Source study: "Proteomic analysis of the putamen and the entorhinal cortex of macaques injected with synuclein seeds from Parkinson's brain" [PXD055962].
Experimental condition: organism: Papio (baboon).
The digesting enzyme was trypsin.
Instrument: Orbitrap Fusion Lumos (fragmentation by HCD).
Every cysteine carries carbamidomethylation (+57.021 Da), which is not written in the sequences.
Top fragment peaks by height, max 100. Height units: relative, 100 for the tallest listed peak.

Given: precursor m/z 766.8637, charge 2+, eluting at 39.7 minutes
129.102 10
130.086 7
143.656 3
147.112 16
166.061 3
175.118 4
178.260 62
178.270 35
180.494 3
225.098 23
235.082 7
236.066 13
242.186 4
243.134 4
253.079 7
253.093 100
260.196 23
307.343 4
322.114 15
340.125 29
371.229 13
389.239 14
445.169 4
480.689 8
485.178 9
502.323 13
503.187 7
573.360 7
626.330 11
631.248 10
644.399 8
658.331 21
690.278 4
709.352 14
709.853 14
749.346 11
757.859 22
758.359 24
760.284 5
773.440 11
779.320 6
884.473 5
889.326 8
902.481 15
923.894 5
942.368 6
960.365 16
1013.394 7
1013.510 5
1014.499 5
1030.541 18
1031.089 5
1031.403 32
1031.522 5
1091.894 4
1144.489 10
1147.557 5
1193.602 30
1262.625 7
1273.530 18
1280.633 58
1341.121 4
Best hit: DHSYQEEAAIELK 99%
Formula: C66H101N17O25
Intensity explained: 74%
Bond coverage: 12 of 12
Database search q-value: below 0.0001
Precursor neutral mass: 1531.713 Da
Matched peaks: b2 253.093 | y11 1280.633 | b9 1031.403 | y10 1193.602 | b3 340.125 | precursor-H2O++ isotope 758.359 | y2 260.196 | a2 225.098 | precursor-H2O++ 757.859 | y9 1030.541 | b11 1273.530 | b8 960.365 | y1 147.112 | b3-H2O 322.114 | y8 902.481 | y12++ isotope 709.853 | y12++ 709.352 | y3 389.239 | y4 502.323 | y3-H2O 371.229 | y7 773.440 | b10 1144.489 | b5 631.248 | y1-H2O 129.102 | b4-H2O 485.178 | b7 889.326 | b8++ 480.689 | y6 644.399 | b9-H2O 1013.394 | b4 503.187 | b2-H2O 235.082 | y11-H2O 1262.625 | y5 573.360 | y1-NH3 130.086 | y8-H2O 884.473 | b6 760.284 | y9-NH3 1013.510 | b7++ 445.169 | y2-H2O 242.186 | internal-IE 243.134